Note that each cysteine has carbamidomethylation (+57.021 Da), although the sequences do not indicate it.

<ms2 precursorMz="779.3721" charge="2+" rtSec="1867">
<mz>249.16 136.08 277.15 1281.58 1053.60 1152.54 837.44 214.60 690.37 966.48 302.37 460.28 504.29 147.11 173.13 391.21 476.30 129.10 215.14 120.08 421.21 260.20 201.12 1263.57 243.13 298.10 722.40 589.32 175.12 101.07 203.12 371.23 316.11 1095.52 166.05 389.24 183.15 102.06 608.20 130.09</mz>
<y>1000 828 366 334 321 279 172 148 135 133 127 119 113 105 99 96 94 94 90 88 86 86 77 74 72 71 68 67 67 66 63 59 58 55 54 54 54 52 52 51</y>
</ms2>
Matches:
* YLEGEEFTEAEIK (secure)
Theoretical neutral mass: 1556.7246 Da
Precursor error: +3.2 ppm
Share of listed intensity explained: 74%
Cleavages seen: 11 of 12
Neutral mass: 1556.730 Da
Order not fixed by the main ion series: Y1-L2
Ion assignments: 147.11: y(1); 260.20: y(2); 389.24: y(3); 460.28: y(4); 589.32: y(5); 690.37: y(6); 837.44: y(7); 966.48: y(8); 1095.52: y(9); 1152.54: y(10); 1281.58: y(11); 277.15: b(2); 129.10: y(1)-H2O; 130.09: y(1)-NH3; 371.23: y(3)-H2O; 1263.57: y(11)-H2O; 249.16: a(2); 215.14: int LE-CO; 243.13: int LE; 298.10: int EGE-H2O; 316.11: int EGE; 102.06: E immonium; 120.08: F immonium; 136.08: Y immonium

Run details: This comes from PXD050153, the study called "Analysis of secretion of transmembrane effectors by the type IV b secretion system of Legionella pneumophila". Source organism: Legionella pneumophila. Sucrose gradient membrane fractionation into 12 fractions, optional 8 M urea extraction, SDS-PAGE, in-gel trypsin/chymotrypsin digestion; Easy-nLC 1200 reversed phase 57 or 87 min gradient, Q Exactive HF data-dependent HCD. Proteolytic enzyme: trypsin. Ion dissociation was performed by HCD.